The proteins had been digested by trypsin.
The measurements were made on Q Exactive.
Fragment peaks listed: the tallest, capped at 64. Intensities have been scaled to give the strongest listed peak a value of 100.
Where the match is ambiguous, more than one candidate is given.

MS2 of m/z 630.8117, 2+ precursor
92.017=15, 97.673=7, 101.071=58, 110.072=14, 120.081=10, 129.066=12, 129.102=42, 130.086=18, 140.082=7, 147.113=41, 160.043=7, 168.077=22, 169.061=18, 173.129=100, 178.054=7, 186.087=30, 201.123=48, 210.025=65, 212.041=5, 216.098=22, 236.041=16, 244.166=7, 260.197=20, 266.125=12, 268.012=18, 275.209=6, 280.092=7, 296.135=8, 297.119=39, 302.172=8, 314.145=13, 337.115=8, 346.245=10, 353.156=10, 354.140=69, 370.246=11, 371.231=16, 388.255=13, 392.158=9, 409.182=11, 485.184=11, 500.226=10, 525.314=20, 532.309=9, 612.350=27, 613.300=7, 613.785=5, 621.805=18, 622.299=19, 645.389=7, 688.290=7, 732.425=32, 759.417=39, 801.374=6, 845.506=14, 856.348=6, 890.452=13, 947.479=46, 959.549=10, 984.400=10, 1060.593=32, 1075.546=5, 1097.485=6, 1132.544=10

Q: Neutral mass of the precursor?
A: Applying (m/z − 1.00728) × 2 yields 1259.609 Da.

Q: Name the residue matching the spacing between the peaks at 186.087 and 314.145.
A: The spacing comes out at 128.058. That corresponds to glutamine (Q), residue mass 128.059.

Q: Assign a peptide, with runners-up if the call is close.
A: QGQGMFSHQLK - 99%

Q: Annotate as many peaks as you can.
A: 101.071 is a1, 110.072 is immonium H, 120.081 is immonium F, 129.102 is y1-H2O, 130.086 is y1-NH3, 147.113 is y1, 168.077 is b2-H2O, 169.061 is b2-NH3, 186.087 is b2, 260.197 is y2, 266.125 is int(HQ), 296.135 is b3-H2O, 297.119 is b3-NH3, 314.145 is b3, 353.156 is b4-H2O, 354.140 is b4-NH3, 370.246 is y3-H2O, 371.231 is y3-NH3, 388.255 is y3, 485.184 is b5-NH3, 500.226 is int(FSHQ), 525.314 is y4, 612.350 is y5, 621.805 is p-H2O²⁺, 622.299 is p-NH3²⁺, 759.417 is y6, 856.348 is b8-NH3, 890.452 is y7, 947.479 is y8, 984.400 is b9-NH3, 1075.546 is y9, 1097.485 is b10-NH3, 1132.544 is y10
Probable second peptide in the scan: TVTNLSIADAKK/2 at m/z 630.86, with 201.123 is b2, 275.209 is y2, 302.172 is b3, 346.245 is y3, 532.309 is y5, 645.389 is y6, 732.425 is y7, 845.506 is y8, 959.549 is y9, 1060.593 is y10